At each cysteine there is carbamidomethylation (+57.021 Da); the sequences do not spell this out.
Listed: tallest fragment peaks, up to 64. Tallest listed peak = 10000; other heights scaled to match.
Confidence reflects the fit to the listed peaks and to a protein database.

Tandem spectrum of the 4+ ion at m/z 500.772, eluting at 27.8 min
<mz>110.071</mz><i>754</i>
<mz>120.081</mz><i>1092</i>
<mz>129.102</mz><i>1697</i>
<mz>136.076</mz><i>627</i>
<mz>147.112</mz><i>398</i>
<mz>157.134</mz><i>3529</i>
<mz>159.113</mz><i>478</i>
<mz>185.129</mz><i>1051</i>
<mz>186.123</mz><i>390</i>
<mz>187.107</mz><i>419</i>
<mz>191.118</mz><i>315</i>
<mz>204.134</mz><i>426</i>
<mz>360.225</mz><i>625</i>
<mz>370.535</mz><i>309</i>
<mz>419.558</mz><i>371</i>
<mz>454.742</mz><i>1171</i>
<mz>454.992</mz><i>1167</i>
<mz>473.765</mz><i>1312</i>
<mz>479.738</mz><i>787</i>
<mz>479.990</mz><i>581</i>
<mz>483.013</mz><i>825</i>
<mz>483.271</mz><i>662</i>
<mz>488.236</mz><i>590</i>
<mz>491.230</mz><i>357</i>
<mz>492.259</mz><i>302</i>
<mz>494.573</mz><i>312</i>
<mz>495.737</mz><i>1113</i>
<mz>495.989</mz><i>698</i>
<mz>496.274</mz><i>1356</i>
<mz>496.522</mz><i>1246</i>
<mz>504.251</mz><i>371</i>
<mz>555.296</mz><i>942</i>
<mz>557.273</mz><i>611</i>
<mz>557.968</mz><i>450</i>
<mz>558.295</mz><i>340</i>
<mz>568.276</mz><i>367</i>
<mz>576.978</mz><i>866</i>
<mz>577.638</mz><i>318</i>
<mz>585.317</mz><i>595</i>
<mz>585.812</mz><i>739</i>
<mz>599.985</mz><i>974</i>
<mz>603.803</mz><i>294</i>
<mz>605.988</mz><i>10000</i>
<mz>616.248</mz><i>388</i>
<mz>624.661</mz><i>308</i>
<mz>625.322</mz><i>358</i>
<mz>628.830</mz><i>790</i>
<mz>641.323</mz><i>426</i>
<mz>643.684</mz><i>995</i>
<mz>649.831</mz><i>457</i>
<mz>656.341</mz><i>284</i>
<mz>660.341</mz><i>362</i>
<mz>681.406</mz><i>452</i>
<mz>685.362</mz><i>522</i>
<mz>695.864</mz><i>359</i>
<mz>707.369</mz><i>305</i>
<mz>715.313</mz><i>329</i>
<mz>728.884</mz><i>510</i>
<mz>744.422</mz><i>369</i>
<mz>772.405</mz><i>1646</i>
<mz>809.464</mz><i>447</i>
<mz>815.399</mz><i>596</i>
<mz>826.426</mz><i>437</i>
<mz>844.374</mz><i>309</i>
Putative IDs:
1. ALSGKSSLFYHQAIHGVGK - 0.99
Mods: none
Formula: C91H142N26O25
Intensity explained: 70%
Precursor neutral mass: 1999.059 Da
Order not fixed by the main ion series: S7-L8, I14-H15, G16-V17
Assigned peaks: 110.07 (Imm-H) | 120.08 (Imm-F) | 129.10 (y1-H2O) | 136.08 (Imm-Y) | 147.11 (y1) | 157.13 (a2) | 185.13 (b2) | 186.12 (y2-H2O) | 187.11 (y2-NH3) | 204.13 (y2) | 360.23 (y4) | 370.54 (y10^3) | 419.56 (y11^3) | 454.74 (y17^4) | 454.99 (y17^4 13C) | 473.77 (y9^2) | 483.01 (y18^4) | 496.27 (prec-H2O^4) | 496.52 (prec-NH3^4) | 555.30 (y10^2) | 557.97 (y15^3) | 576.98 (y16^3) | 605.99 (y17^3) | 628.83 (y11^2) | 643.68 (y18^3) | 660.34 (b12^2) | 681.41 (y7) | 695.86 (b13^2) | 728.88 (y13^2) | 744.42 (b8) | 772.41 (y14^2) | 809.46 (y8)

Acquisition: Conditions of this sample: run type: standard. The technique used to fragment the peptides was HCD. The peptides are synthetic standards.